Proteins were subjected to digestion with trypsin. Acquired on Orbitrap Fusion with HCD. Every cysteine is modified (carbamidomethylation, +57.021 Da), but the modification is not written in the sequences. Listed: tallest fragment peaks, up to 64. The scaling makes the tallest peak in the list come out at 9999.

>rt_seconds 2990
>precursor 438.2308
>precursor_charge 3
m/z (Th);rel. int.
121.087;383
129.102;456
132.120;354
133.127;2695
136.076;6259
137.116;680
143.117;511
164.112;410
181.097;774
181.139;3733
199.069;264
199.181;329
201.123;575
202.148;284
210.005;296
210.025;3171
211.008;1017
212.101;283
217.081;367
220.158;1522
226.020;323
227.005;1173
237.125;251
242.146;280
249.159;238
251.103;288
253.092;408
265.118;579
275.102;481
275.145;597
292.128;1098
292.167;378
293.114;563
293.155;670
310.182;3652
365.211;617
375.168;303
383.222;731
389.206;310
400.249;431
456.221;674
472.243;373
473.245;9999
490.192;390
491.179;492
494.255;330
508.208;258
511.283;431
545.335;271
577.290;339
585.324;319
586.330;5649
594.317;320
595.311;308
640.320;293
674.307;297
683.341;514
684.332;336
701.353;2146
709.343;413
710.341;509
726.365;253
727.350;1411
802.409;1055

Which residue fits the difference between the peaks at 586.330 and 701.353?
The spacing of 115.023 matches aspartate (D), whose residue mass is 115.027.

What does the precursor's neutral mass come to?
The neutral mass is 1311.671 Da, from (m/z − 1.00728) × 3.

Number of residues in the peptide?
10 residues in total.

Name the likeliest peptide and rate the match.
SK[+4.0251]YQTDLYER[+6.0201]
Estimated confidence: 0.98

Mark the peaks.
136.076 immonium Y, 164.112 y1-NH3, 181.139 y1, 199.069 TD-H2O internal, 202.148 b2-H2O, 217.081 TD internal, 220.158 b2, 237.125 y3²⁺, 265.118 YE-CO internal, 275.102 YE-H2O internal, 292.128 YQ internal, 292.167 y2-H2O, 293.114 YE internal, 293.155 y2-NH3, 310.182 y2, 365.211 b3-H2O, 383.222 b3, 456.221 y3-NH3, 473.245 y3, 494.255 b4-NH3, 511.283 b4, 586.330 y4, 594.317 b5-H2O, 595.311 b5-NH3, 683.341 y5-H2O, 684.332 y5-NH3, 701.353 y5, 709.343 b6-H2O, 710.341 b6-NH3, 727.350 b6, 802.409 y6

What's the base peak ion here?
The annotation at m/z 473.245 is y3, which stands for the last 3 residues (YER), charge 1+.

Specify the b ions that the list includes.
b2, b3, b4 and b6.

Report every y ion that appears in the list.
y1, y2, y3, y4, y5 and y6.

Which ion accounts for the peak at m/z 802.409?
The m/z 802.409 peak is y6, meaning the last 6 residues (TDLYER), charge 1+.